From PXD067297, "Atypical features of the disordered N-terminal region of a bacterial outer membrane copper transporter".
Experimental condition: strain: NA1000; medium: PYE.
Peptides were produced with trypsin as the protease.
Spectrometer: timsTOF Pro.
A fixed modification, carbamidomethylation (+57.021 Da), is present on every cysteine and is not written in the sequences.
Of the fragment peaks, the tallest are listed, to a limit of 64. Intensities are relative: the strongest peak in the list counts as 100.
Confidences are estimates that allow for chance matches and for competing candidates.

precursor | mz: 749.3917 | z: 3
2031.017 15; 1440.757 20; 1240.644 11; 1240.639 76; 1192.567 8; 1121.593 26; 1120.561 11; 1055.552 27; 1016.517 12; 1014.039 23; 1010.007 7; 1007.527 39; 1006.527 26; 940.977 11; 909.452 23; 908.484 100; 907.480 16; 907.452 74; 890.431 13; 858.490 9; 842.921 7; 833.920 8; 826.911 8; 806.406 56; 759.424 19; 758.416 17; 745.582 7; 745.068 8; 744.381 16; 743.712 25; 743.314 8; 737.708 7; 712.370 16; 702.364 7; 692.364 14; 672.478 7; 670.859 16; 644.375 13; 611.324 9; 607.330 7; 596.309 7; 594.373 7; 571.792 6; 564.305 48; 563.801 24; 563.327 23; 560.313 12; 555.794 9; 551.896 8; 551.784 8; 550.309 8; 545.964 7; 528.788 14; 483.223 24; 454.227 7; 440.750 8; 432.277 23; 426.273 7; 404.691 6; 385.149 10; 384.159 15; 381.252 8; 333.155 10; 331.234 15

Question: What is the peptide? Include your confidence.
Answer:
- GYYVKPTVFANVTNEMTIAK	very high, 99%

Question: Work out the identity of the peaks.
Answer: 331.234 = y3, 333.155 = int. FAN, 384.159 = b3, 426.273 = int. VKPT, 432.277 = y4, 454.227 = y8^2+, 483.223 = b4, 551.784 = y10-H2O^2+, 563.327 = y5, 563.801 = b10^2+, 596.309 = y11^2+, 611.324 = b5, 692.364 = y6, 712.370 = b13-NH3^2+, 743.712 = p-NH3^3+, 806.406 = y7, 833.920 = b15-NH3^2+, 890.431 = y8-NH3, 907.452 = y8, 908.484 = b8, 1006.527 = y9, 1055.552 = b9, 1120.561 = y10, 1240.639 = b11, 1440.757 = b13